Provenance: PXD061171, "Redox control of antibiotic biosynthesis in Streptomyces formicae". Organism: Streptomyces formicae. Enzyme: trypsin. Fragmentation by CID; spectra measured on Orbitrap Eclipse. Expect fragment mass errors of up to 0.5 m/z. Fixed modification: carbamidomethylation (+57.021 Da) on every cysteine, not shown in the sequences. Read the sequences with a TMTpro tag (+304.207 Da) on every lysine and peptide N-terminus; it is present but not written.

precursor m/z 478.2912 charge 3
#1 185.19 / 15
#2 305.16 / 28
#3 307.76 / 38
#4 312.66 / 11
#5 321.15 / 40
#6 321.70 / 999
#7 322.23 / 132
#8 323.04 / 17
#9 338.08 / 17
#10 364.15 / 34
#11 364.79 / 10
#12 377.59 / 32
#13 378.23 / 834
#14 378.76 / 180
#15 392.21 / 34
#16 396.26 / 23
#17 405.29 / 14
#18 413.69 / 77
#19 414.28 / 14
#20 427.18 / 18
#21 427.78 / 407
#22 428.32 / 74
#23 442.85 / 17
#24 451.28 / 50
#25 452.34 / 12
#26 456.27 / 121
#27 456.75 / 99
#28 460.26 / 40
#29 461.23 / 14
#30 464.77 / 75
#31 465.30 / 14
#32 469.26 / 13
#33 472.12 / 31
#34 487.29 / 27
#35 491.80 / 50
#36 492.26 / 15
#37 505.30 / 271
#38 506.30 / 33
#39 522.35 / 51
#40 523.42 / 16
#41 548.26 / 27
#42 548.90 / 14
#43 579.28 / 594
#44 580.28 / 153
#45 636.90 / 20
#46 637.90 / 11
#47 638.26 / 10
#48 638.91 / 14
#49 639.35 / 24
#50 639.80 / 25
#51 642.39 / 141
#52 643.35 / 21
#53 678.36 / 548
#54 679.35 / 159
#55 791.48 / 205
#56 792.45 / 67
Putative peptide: SIHLVGALYR - 0.99
PTMs: only the fixed ones | Monoisotopic mass: 1431.8523 Da | Precursor error: -0.4 ppm | Explained intensity: 82% | Bonds covered: 8 of 9 | Protein match: Beta-lactamase class C penicillin binding protein (KY5_7014c, A0A291QKD1) | Location: 386-395 | Species: Streptomyces formicae | Measured neutral mass: 1431.852 Da
Explained peaks:
321.15 y2-NH3
321.70 b3++
378.23 b4++
392.21 b1
396.26 y7++
427.78 b5++
451.28 y3
452.34 y3 iso1
456.27 b6++
464.77 y8++
487.29 b2-H2O
491.80 b7++
505.30 b2
506.30 b2 iso1
522.35 y4
523.42 y4 iso1
548.26 b8++
579.28 y5
580.28 y5 iso1
642.39 b3
643.35 b3 iso1
678.36 y6
679.35 y6 iso1
791.48 y7
792.45 y7 iso1